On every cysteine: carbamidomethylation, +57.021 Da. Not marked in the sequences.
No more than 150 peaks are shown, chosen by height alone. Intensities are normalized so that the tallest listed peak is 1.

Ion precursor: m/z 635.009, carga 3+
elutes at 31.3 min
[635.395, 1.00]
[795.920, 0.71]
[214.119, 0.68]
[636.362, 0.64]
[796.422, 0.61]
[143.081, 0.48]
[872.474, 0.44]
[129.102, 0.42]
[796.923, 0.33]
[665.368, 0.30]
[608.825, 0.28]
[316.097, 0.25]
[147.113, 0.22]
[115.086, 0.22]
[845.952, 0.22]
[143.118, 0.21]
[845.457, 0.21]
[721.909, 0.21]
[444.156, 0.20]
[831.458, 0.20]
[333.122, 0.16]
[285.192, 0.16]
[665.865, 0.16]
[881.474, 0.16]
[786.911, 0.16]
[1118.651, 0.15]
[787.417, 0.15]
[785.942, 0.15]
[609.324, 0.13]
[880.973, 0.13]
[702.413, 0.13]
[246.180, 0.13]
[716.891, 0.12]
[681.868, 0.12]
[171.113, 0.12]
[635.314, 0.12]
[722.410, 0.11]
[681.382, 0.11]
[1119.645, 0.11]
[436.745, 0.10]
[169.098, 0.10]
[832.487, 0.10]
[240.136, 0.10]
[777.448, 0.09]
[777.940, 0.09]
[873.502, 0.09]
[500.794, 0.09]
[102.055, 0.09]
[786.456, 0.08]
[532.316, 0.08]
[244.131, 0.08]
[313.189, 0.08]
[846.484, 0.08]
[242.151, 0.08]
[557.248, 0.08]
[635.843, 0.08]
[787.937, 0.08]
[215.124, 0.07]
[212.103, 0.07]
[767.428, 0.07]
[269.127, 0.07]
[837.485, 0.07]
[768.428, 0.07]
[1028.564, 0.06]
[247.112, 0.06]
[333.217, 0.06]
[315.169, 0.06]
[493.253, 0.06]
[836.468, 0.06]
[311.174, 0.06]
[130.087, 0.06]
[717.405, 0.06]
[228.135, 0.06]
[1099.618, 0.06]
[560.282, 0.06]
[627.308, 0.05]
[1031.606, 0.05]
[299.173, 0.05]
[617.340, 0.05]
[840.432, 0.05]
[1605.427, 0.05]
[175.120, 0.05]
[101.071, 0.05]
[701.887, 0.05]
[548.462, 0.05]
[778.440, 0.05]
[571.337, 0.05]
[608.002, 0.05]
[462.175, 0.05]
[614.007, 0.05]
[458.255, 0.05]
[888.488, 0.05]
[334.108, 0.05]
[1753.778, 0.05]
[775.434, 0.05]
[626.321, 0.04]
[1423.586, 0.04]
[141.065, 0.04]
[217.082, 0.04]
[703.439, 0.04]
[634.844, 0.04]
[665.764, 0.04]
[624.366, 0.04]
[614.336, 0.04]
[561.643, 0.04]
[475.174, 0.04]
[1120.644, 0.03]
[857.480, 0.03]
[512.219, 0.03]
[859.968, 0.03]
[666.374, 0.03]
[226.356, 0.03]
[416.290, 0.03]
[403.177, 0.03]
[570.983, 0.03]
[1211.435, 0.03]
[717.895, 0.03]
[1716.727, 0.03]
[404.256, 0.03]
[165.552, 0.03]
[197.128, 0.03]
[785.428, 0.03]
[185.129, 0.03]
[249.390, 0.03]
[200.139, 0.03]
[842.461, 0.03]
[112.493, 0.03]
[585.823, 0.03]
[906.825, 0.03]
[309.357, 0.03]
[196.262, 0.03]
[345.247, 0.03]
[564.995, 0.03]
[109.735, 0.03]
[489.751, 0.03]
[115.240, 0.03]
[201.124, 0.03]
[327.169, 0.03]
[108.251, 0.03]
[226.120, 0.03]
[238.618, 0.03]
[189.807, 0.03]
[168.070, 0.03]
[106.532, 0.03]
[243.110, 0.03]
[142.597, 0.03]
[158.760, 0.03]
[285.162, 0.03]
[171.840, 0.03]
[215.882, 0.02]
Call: AAAVGTAN[Deamidated]KSTVEGIQASVK
Reliability: 99%
Alternative assignments: none found
PTMs: deamidation on N8
Elemental formula: C80H139N23O30
Calculated mass: 1902.0058 Da
Matched intensity: 39%
Backbone bonds with an ion: 12 of 19
From protein: Vinculin (VCL, P18206)
Residues: 647-666
Organism: Homo sapiens
Observed mass: 1902.005 Da
Order not shown by the fragments: G5-T6, A7-K9, S10-V12, G14-I15
Peaks accounted for:
  795.92 y16++
  214.12 b3+
  796.42 y16++ isotope
  143.08 b2+
  129.10 y1-H2O+
  796.92 y16++ 2nd isotope
  147.11 y1+
  115.09 a2+
  845.95 y17++ isotope
  845.46 y17++
  831.46 y8+
  285.19 a4+
  881.47 y18++ isotope
  786.91 y16-H2O++
  787.42 y16-H2O++ isotope
  880.97 y18++
  702.41 y7+
  246.18 y2+
  716.89 y14++
  102.06 immonium E
  532.32 y5+
  313.19 b4+
  242.15 AAV internal
  215.12 b3+ isotope
  333.22 y3+
  315.17 AN[Deamidated]K internal
  130.09 y1-NH3+
  228.14 AVG internal
  299.17 GIQ internal
  101.07 immonium Q
  404.26 y4+
  785.43 b9+

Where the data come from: The analysed material came from Homo sapiens. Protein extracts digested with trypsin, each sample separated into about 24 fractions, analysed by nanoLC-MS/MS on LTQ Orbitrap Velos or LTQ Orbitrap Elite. Enzyme: trypsin. These are HCD spectra.